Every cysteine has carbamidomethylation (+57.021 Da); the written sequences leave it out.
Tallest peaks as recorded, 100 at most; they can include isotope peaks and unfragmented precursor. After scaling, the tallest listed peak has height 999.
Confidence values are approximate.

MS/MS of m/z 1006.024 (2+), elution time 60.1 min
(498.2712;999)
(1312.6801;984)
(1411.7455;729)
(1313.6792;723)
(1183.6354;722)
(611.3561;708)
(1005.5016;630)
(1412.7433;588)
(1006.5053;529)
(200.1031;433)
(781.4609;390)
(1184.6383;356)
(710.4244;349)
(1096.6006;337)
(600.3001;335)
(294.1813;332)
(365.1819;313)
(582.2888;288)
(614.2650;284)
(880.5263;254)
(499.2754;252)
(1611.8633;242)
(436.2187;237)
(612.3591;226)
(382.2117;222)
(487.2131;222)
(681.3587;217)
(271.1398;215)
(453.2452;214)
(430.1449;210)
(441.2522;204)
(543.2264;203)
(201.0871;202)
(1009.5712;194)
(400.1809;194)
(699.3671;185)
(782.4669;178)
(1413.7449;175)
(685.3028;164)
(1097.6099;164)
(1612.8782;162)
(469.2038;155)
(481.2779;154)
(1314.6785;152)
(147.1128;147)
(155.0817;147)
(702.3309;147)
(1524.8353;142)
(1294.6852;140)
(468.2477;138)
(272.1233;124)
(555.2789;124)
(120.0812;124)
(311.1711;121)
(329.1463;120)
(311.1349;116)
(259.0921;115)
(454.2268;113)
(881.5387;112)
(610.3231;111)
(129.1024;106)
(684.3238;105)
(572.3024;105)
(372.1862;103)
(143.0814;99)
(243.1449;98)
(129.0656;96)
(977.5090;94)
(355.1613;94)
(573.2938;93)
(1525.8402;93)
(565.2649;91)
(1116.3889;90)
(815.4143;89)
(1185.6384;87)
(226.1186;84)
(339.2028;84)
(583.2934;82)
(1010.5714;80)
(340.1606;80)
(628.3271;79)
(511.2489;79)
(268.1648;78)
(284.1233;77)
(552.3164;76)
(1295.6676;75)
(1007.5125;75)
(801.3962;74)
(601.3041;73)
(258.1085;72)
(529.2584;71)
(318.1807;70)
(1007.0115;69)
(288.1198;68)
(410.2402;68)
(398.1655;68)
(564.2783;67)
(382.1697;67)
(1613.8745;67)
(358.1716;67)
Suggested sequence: GAAAESLVESSEVAVIGFFK (firm)
Molecular formula: C91H143N21O30
Theoretical neutral mass: 2010.0310 Da
Matched intensity: 68%
Bonds covered: 19 of 19
Source protein: Protein disulfide-isomerase (P4HB, P07237)
Position in protein: 143-162
Residues the ladder does not order: none
Interpreted peaks: imm(F) at 120.0812 | b2 at 129.0656 | y1-18 at 129.1024 | internal AA at 143.0814 | y1 at 147.1128 | b3 at 200.1031 | internal AE at 201.0871 | a4 at 243.1449 | b4 at 271.1398 | internal AAE at 272.1233 | internal AES at 288.1198 | y2 at 294.1813 | internal IGF at 318.1807 | a5 at 372.1862 | b5-18 at 382.1697 | b5 at 400.1809 | y3 at 441.2522 | b6-18 at 469.2038 | b6 at 487.2131 | y4 at 498.2712 | y4 isotope at 499.2754 | a7 at 572.3024 | b7-18 at 582.2888 | b7-18 isotope at 583.2934 | b7 at 600.3001 | b7 isotope at 601.3041 | y5 at 611.3561 | y5 isotope at 612.3591 | b8-18 at 681.3587 | b8 at 699.3671 | y6 at 710.4244 | y7 at 781.4609 | y7 isotope at 782.4669 | y8 at 880.5263 | y19^2 at 977.5090 | y9 at 1009.5712 | y9 isotope at 1010.5714 | y10 at 1096.6006 | y10 isotope at 1097.6099 | y11 at 1183.6354 | y11 isotope at 1184.6383 | y11 2nd isotope at 1185.6384 | y12 at 1312.6801 | y12 isotope at 1313.6792 | y12 2nd isotope at 1314.6785 | y13 at 1411.7455 | y13 isotope at 1412.7433 | y13 2nd isotope at 1413.7449 | y14 at 1524.8353 | y14 isotope at 1525.8402 | y15 at 1611.8633 | y15 isotope at 1612.8782 | y15 2nd isotope at 1613.8745

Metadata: Source organism: Homo sapiens. Ion dissociation was performed by HCD.